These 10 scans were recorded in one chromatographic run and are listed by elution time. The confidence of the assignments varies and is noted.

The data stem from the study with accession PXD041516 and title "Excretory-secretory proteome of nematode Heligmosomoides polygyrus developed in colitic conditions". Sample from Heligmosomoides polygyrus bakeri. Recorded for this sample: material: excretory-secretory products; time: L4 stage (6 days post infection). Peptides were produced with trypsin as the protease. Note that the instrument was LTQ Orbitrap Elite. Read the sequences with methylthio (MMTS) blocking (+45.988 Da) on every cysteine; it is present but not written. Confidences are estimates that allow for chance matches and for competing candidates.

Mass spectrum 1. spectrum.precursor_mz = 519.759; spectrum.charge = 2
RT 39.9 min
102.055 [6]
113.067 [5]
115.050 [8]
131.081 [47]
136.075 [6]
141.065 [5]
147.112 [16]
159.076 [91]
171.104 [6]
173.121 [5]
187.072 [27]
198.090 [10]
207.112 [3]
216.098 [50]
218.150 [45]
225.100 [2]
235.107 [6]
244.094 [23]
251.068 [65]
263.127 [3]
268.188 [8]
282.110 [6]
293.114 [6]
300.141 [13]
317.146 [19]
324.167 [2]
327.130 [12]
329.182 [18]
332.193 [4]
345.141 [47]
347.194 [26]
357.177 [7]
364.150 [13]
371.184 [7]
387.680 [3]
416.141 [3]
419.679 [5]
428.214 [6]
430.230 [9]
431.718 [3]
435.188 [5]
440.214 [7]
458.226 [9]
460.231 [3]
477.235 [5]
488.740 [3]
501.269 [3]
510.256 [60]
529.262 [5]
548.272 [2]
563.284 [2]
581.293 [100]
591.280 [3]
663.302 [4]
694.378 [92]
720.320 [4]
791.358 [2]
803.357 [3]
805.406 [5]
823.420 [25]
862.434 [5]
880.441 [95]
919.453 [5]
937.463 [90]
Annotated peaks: no ion series assigned
Sequence: none found

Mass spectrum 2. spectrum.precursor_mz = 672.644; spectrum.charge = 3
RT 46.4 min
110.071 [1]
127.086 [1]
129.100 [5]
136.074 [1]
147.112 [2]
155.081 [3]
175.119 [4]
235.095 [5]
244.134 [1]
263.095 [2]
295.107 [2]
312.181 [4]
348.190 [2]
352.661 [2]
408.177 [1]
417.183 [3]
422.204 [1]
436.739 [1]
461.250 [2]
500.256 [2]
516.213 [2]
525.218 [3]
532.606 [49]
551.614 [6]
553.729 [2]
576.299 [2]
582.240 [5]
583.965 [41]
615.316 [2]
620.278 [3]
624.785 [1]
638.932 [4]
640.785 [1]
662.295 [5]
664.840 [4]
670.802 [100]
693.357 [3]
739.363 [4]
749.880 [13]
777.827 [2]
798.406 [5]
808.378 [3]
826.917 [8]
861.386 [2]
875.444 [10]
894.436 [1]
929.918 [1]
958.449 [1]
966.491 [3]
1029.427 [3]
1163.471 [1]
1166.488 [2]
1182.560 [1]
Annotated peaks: 147.112 = y(1) | 348.190 = y(3) | 576.299 = y(5) | 739.363 = y(6) | 966.491 = y(9) | 1182.560 = y(11) | 861.386 = y(16) 2+ | 929.918 = y(17) 2+ | 620.278 = y(17) 3+ | 352.661 = b(7) 2+ | 417.183 = b(8) 2+ | 525.218 = b(10) 2+ | 553.729 = b(11) 2+ | 1163.471 = b(12) | 582.240 = b(12) 2+ | 777.827 = b(15) 2+ | 408.177 = b(8)-H2O 2+ | 516.213 = b(10)-H2O 2+ | 129.100 = a(2) | 110.071 = immonium H | 136.074 = immonium Y
Sequence: GVHGEHSESEGGIYDISNK isolated at M+1
Confidence in the match: very likely, 90%
Monoisotopic mass: 2013.9028 Da
Explained intensity: 14%
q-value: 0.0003
Protein's organism: Heligmosomoides polygyrus

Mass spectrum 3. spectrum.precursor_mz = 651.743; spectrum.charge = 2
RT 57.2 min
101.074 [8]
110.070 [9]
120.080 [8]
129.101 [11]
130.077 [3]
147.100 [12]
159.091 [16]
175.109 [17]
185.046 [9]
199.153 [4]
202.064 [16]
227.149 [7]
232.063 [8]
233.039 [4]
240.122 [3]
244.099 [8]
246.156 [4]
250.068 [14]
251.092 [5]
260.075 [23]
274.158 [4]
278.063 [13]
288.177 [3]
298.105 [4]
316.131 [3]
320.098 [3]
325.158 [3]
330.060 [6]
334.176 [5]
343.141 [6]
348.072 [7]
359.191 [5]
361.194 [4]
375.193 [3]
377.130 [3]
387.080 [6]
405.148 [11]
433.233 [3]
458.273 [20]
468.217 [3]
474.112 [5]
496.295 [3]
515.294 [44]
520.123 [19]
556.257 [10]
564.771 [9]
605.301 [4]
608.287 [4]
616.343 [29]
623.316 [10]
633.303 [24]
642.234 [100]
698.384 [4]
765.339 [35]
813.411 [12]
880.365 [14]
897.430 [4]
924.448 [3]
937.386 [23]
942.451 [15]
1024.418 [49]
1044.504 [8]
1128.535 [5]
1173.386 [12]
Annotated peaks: 458.273 = y(4) | 515.294 = y(5) | 616.343 = y(6) | 765.339 = y(7) | 880.365 = y(8) | 937.386 = y(9) | 1024.418 = y(10) | 278.063 = b(2) | 348.072 = b(3)-NH3 | 250.068 = a(2) | 642.234 = precursor-H2O 2+
Sequence: QCSGDCTGPSVR isolated at M+1
Confidence in the match: near certain, 99%
Monoisotopic mass: 1300.4668 Da
Explained intensity: 46%
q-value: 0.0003

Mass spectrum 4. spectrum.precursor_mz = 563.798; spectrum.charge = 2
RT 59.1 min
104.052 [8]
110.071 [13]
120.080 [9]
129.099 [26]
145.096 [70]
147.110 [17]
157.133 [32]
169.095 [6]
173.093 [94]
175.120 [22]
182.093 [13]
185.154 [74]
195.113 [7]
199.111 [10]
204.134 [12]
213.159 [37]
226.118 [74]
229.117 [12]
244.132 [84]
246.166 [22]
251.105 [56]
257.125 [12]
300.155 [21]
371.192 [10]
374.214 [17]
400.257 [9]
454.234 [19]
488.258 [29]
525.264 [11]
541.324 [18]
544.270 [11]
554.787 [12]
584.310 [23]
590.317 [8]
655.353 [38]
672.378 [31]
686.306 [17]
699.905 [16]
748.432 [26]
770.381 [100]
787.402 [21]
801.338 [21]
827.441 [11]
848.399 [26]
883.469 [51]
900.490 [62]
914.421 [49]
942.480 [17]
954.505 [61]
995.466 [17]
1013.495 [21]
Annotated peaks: no ion series assigned
Sequence: unidentified

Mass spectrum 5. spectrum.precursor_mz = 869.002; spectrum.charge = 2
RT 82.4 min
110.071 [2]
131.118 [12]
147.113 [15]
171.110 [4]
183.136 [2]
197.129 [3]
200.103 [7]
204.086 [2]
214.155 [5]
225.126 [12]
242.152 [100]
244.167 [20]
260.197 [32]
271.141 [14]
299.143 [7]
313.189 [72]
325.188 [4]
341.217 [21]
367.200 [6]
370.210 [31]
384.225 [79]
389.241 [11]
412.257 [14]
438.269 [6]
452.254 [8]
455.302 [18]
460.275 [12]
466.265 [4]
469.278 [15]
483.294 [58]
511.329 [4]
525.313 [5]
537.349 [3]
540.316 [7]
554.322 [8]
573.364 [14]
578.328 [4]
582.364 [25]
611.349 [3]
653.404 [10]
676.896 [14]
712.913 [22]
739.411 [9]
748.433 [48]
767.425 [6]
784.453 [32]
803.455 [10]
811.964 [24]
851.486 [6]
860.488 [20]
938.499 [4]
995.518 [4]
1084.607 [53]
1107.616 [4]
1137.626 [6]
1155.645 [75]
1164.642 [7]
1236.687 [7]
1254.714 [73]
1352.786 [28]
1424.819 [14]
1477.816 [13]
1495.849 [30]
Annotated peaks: 147.113 = y(1) | 260.197 = y(2) | 389.241 = y(3) | 460.275 = y(4) | 573.364 = y(5) | 784.453 = y(7) | 1084.607 = y(10) | 1155.645 = y(11) | 578.328 = y(11) 2+ | 1254.714 = y(12) | 1424.819 = y(14) | 712.913 = y(14) 2+ | 1495.849 = y(15) | 748.433 = y(15) 2+ | 242.152 = b(2) | 313.189 = b(3) | 384.225 = b(4) | 483.294 = b(5) | 582.364 = b(6) | 653.404 = b(7) | 1164.642 = b(12) | 1477.816 = b(15) | 739.411 = b(15) 2+ | 767.425 = y(7)-NH3 | 1137.626 = y(11)-H2O | 1236.687 = y(12)-H2O | 803.455 = y(16)-H2O 2+ | 225.126 = b(2)-NH3 | 367.200 = b(4)-NH3 | 466.265 = b(5)-NH3 | 214.155 = a(2) | 455.302 = a(5) | 860.488 = precursor-NH3 2+ | 200.103 = internal-QA | 271.141 = internal-QAA | 325.188 = internal-PNL | 370.210 = internal-QAAV
Sequence: IQAAVVAGN[Deamidated]KPNLAELK
Confidence in the match: likely, 70%
Other possibilities: IQAAVVAGNKPN[Deamidated]LAELK (long shot, 25%)
The site of the modification is ambiguous.
Protein's organism: Heligmosomoides polygyrus

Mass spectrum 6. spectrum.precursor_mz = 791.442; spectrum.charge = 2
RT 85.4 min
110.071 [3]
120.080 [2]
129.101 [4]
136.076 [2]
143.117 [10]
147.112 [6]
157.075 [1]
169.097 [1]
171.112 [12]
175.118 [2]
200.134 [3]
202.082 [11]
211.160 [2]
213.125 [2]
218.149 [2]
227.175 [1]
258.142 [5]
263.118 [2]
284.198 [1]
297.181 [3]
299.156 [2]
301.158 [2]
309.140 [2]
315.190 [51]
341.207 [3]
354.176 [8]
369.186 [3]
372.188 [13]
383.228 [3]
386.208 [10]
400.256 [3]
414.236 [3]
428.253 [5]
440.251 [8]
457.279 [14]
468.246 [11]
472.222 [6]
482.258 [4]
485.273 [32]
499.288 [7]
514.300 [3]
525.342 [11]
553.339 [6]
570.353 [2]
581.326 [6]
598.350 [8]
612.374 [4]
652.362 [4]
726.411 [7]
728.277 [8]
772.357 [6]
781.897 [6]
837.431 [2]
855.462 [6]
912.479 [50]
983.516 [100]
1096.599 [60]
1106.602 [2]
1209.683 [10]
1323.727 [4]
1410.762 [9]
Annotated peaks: 147.112 = y(1) | 218.149 = y(2) | 525.342 = y(5) | 612.374 = y(6) | 912.479 = y(9) | 983.516 = y(10) | 1096.599 = y(11) | 1209.683 = y(12) | 1323.727 = y(13) | 1410.762 = y(14) | 171.112 = b(2) | 258.142 = b(3) | 372.188 = b(4) | 485.273 = b(5) | 598.350 = b(6) | 726.411 = b(8) | 855.462 = b(9) | 129.101 = y(1)-H2O | 354.176 = b(4)-H2O | 468.246 = b(5)-NH3 | 581.326 = b(6)-NH3 | 652.362 = b(7)-NH3 | 143.117 = a(2) | 457.279 = a(5) | 169.097 = internal-PA | 202.082 = internal-SN | 227.175 = internal-LI | 414.236 = internal-VSNL | 428.253 = internal-SNLI
Sequence: AVSNLIAGENSPLPAK isolated at M+1
Confidence in the match: very likely, 90%
Monoisotopic mass: 1579.8570 Da
Explained intensity: 72%
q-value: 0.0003
Protein's organism: Heligmosomoides polygyrus

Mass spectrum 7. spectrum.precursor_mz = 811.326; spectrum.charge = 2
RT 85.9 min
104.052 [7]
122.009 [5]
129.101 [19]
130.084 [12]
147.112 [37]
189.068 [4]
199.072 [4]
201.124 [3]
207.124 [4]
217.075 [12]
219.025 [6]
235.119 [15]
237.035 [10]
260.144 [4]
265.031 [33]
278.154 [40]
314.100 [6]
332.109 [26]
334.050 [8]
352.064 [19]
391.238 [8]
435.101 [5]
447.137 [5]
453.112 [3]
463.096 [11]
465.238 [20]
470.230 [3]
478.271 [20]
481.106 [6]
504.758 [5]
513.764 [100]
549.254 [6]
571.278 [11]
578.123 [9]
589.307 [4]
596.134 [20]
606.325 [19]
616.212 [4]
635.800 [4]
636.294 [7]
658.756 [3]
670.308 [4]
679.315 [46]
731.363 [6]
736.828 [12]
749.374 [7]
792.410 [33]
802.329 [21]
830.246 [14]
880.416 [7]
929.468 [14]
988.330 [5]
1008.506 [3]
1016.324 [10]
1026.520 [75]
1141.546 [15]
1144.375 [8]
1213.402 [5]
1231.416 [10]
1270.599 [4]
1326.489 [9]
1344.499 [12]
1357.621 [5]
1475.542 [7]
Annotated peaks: 147.112 = y(1) | 278.154 = y(2) | 391.238 = y(3) | 478.271 = y(4) | 606.325 = y(5) | 792.410 = y(6) | 929.468 = y(7) | 465.238 = y(7) 2+ | 1026.520 = y(8) | 513.764 = y(8) 2+ | 1141.546 = y(9) | 571.278 = y(9) 2+ | 1270.599 = y(10) | 635.800 = y(10) 2+ | 1357.621 = y(11) | 679.315 = y(11) 2+ | 736.828 = y(12) 2+ | 265.031 = b(2) | 352.064 = b(3) | 481.106 = b(4) | 596.134 = b(5) | 830.246 = b(7) | 1016.324 = b(8) | 1144.375 = b(9) | 1231.416 = b(10) | 616.212 = b(10) 2+ | 1344.499 = b(11) | 1475.542 = b(12) | 129.101 = y(1)-H2O | 260.144 = y(2)-H2O | 589.307 = y(5)-NH3 | 1008.506 = y(8)-H2O | 504.758 = y(8)-H2O 2+ | 670.308 = y(11)-H2O 2+ | 334.050 = b(3)-H2O | 463.096 = b(4)-H2O | 578.123 = b(5)-H2O | 1213.402 = b(10)-H2O | 1326.489 = b(11)-H2O | 122.009 = a(1) | 237.035 = a(2) | 453.112 = a(4) | 988.330 = a(8) | 802.329 = precursor-H2O 2+ | 201.124 = internal-SL | 207.124 = internal-PH-CO | 235.119 = internal-PH | 314.100 = internal-DSE-H2O | 332.109 = internal-DSE | 447.137 = internal-DSED | 549.254 = internal-PHWQ | 636.294 = internal-PHWQS | 749.374 = internal-PHWQSL | 104.052 = immonium M
Sequence: CDSEDPHWQSLMK
Confidence in the match: likely, 75%
Other possibilities: another sequence or form (long shot, 25%)

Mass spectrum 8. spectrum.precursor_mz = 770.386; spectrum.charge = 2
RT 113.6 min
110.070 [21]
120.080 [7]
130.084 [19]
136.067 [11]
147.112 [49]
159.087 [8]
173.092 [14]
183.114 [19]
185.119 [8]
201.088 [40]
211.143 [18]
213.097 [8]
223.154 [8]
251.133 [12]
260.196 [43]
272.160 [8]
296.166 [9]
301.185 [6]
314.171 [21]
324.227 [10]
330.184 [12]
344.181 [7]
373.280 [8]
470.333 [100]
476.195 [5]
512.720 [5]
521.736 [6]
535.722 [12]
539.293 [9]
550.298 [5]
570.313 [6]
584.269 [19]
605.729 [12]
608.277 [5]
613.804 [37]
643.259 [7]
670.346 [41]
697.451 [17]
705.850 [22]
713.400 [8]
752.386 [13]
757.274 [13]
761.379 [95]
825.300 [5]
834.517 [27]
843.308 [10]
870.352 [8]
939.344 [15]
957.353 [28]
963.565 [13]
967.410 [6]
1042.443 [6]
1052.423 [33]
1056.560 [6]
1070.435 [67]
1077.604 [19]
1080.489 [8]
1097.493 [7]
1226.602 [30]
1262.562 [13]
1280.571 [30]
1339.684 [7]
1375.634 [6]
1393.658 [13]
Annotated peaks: 147.112 = y(1) | 260.196 = y(2) | 373.280 = y(3) | 470.333 = y(4) | 834.517 = y(7) | 963.565 = y(8) | 1077.604 = y(9) | 1226.602 = y(10) | 613.804 = y(10) 2+ | 1339.684 = y(11) | 670.346 = y(11) 2+ | 201.088 = b(2) | 314.171 = b(3) | 843.308 = b(7) | 957.353 = b(8) | 1070.435 = b(9) | 535.722 = b(9) 2+ | 1280.571 = b(11) | 1393.658 = b(12) | 130.084 = y(1)-NH3 | 825.300 = b(7)-H2O | 939.344 = b(8)-H2O | 1052.423 = b(9)-H2O | 1262.562 = b(11)-H2O | 173.092 = a(2) | 1042.443 = a(9) | 761.379 = precursor-H2O 2+ | 211.143 = internal-IP | 324.227 = internal-IPL | 110.070 = immonium H
Sequence: EALCNEHNIPLIK
Confidence in the match: near certain, 99%
Monoisotopic mass: 1538.7585 Da
Explained intensity: 73%
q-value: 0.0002
Protein's organism: Heligmosomoides polygyrus

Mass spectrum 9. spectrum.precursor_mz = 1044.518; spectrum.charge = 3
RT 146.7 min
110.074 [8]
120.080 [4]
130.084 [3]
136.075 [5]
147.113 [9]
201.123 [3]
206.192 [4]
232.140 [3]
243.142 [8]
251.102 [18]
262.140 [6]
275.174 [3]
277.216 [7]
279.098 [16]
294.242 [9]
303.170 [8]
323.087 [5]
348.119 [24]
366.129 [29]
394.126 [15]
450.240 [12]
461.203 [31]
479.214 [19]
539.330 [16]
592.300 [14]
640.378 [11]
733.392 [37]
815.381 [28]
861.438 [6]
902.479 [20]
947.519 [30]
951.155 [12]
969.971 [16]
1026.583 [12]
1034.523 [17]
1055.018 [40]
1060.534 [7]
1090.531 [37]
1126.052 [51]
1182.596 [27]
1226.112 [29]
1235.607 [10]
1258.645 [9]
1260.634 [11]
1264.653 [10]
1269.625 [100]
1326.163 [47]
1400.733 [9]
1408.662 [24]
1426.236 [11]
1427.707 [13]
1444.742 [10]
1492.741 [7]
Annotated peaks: 147.113 = y(1) | 262.140 = y(2) | 947.519 = y(8) | 1258.645 = y(11) | 969.971 = y(17) 2+ | 1055.018 = y(19) 2+ | 1090.531 = y(20) 2+ | 1126.052 = y(21) 2+ | 1182.596 = y(22) 2+ | 1226.112 = y(23) 2+ | 1269.625 = y(24) 2+ | 1326.163 = y(25) 2+ | 1426.236 = y(27) 2+ | 951.155 = y(27) 3+ | 279.098 = b(2) | 366.129 = b(3) | 479.214 = b(4) | 592.300 = b(5) | 130.084 = y(1)-NH3 | 243.142 = y(4)-H2O 2+ | 1260.634 = y(24)-H2O 2+ | 348.119 = b(3)-H2O | 461.203 = b(4)-H2O | 861.438 = b(8)-H2O | 1060.534 = b(11)-H2O | 251.102 = a(2) | 201.123 = internal-SL | 110.074 = immonium H | 120.080 = immonium F | 136.075 = immonium Y
Sequence: DYSLLSSLAAGLHEDEVASSHPLSFQIDK isolated at M+2
Confidence in the match: near certain, 99%
Monoisotopic mass: 3128.5302 Da
Explained intensity: 69%
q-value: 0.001

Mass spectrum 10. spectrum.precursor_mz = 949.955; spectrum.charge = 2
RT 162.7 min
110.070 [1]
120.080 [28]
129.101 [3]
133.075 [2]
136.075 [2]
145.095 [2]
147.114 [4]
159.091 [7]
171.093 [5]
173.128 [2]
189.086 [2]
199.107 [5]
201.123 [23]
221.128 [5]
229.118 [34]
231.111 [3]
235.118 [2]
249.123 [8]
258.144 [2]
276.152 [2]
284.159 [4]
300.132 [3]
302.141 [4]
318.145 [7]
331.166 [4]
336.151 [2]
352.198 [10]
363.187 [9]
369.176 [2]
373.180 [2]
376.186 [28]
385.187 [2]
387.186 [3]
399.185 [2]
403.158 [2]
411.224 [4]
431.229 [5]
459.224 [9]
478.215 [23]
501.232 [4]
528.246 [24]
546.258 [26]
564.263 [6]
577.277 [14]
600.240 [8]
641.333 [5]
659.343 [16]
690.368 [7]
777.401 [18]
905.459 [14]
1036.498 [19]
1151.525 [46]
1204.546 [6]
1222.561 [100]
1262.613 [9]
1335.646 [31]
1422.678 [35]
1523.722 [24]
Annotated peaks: 147.114 = y(1) | 276.152 = y(2) | 363.187 = y(3) | 478.215 = y(4) | 577.277 = y(5) | 690.368 = y(6) | 777.401 = y(7) | 905.459 = y(8) | 1036.498 = y(9) | 1151.525 = y(10) | 1222.561 = y(11) | 1335.646 = y(12) | 1422.678 = y(13) | 1523.722 = y(14) | 229.118 = b(2) | 376.186 = b(3) | 564.263 = b(5) | 129.101 = y(1)-H2O | 258.144 = y(2)-H2O | 1204.546 = y(11)-H2O | 459.224 = b(4)-H2O | 546.258 = b(5)-H2O | 659.343 = b(6)-H2O | 201.123 = a(2) | 189.086 = internal-TS | 221.128 = internal-FT-CO | 231.111 = internal-FT-H2O | 249.123 = internal-FT | 387.186 = internal-SIAD | 120.080 = immonium F
Sequence: DLFTSIADMQSLVDSEK
Confidence in the match: near certain, 99%
Monoisotopic mass: 1897.8979 Da
Explained intensity: 80%
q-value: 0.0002
Protein's organism: Heligmosomoides polygyrus